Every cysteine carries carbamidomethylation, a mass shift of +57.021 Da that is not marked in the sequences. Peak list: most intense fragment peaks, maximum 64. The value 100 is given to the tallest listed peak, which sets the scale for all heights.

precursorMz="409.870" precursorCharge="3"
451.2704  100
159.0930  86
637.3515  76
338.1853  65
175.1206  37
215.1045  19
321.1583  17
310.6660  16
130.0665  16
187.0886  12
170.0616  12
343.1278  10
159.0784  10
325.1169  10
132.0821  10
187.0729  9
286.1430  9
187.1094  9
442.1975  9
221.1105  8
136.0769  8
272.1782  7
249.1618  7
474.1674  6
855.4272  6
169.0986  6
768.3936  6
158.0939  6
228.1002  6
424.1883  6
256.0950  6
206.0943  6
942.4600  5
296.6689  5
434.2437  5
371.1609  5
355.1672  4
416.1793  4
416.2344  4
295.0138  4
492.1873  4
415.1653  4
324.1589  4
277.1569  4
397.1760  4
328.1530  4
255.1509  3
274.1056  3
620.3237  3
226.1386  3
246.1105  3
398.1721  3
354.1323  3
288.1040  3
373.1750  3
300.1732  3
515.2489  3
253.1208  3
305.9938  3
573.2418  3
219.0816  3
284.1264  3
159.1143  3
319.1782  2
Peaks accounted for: y(3) 451.2704, imm(W) 159.0930, y(4) 637.3515, y(2) 338.1853, y(1) 175.1206, b(2) 215.1045, y(2)-NH3 321.1583, y(4)-NH3^2+ 310.6660, int AS 159.0784, int DA 187.0729, b(3) 286.1430, a(2) 187.1094, b(5)-H2O 442.1975, imm(Y) 136.0769, int WL-CO 272.1782, int LY-CO 249.1618, y(6) 855.4272, y(5) 768.3936, y(1)-NH3 158.0939, int ASS-H2O 228.1002, int DAS-H2O 256.0950, y(7) 942.4600, y(3)-NH3 434.2437, b(4)-H2O 355.1672, int LY 277.1569, int DAS 274.1056, y(4)-NH3 620.3237, y(3)^2+ 226.1386, int ASS 246.1105, b(4) 373.1750, int WL 300.1732, b(6)-H2O 573.2418, int SM 219.0816, y(4)^2+ 319.1782
First choice: VDASSMWLYR, probability 0.99
PTMs: none | Formula: C55H82N14O16S | Matched intensity: 77% | Cleavages seen: 8 of 9 | From protein: Two pore channel protein 2 (TPCN2, Q8NHX9) | Protein positions: 66-75 | Residues the ladder does not order: V1-D2

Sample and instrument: Species: Homo sapiens. Proteolytic enzyme: trypsin. The spectra were recorded with HCD fragmentation.